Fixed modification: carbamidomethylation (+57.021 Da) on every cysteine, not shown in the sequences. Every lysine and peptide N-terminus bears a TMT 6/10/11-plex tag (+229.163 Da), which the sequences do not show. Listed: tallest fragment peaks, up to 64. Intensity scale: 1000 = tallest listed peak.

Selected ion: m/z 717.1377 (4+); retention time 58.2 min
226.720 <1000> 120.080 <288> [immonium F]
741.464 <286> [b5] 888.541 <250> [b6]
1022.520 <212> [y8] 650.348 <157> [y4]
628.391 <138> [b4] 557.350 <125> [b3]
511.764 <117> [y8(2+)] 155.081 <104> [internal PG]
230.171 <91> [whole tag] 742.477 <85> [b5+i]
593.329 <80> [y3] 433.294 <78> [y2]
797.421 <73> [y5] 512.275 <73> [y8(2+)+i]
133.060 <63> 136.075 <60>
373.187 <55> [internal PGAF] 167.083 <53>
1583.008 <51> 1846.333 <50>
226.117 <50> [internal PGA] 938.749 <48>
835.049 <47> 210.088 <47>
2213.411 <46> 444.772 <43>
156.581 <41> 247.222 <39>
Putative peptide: VLDALFPSVLGGTCAIPGAFGCGK
How sure: 0.90
Share of listed intensity explained: 59%
Bond coverage: 9 of 23
Neutral mass: 2864.522 Da
Residues whose order the peaks leave open: V1-D3, P7-I16, P17-A19, G23-K24

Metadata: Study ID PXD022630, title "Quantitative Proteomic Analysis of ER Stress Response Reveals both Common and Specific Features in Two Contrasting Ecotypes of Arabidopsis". The analysed material came from Arabidopsis thaliana. Cleavage enzyme: trypsin. Instrument: Q Exactive, HCD.